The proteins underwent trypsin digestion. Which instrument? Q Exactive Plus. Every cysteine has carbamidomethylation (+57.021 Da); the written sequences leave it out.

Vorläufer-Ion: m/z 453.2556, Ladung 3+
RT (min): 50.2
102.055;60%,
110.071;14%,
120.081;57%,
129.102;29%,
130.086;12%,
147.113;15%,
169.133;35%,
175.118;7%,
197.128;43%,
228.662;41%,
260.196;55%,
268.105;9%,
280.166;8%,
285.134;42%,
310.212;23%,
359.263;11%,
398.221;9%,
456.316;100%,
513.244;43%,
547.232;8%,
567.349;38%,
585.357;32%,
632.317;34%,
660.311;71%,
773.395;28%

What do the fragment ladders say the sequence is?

Precursor m/z 453.2556 at 3+ works out to 1356.745 Da neutral mass.

y series, read from the C-terminus, beginning at water plus a proton (19.018):
y1 147.113: +128.095 = K
y2 260.196: +113.083 = L/I
y3 359.263: +99.067 = V
y4 456.316: +97.053 = P
y5 585.357: +129.041 = E
Difference between MH+ and the last y ion: 772.40 = a stretch of undetermined residues

Take a proton (1.007) as the start and read the b series from the N-terminus:
b2 285.134: +284.127 = a gap that could be F + H
b3 398.221: +113.087 = L/I
b4 513.244: +115.023 = D
b5 660.311: +147.067 = F
b6 773.395: +113.084 = L/I

Partial sequence: <284.127>LDFLEPVLK. Leu and Ile weigh the same, so both are written L.

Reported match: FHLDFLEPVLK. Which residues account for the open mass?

284.127: FH, 284.127 by calculation
The peptide's calculated mass is 1356.744 Da.

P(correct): 99%
Marked peaks:
| m/z | ion |
|---|---|
| 102.055 | imm(E) |
| 110.071 | imm(H) |
| 120.081 | imm(F) |
| 129.102 | y1-H2O |
| 130.086 | y1-NH3 |
| 147.113 | y1 |
| 169.133 | int. PV-CO |
| 197.128 | int. PV |
| 228.662 | y4^2 |
| 260.196 | y2 |
| 285.134 | b2 |
| 310.212 | int. PVL |
| 359.263 | y3 |
| 398.221 | b3 |
| 456.316 | y4 |
| 513.244 | b4 |
| 567.349 | y5-H2O |
| 585.357 | y5 |
| 632.317 | a5 |
| 660.311 | b5 |
| 773.395 | b6 |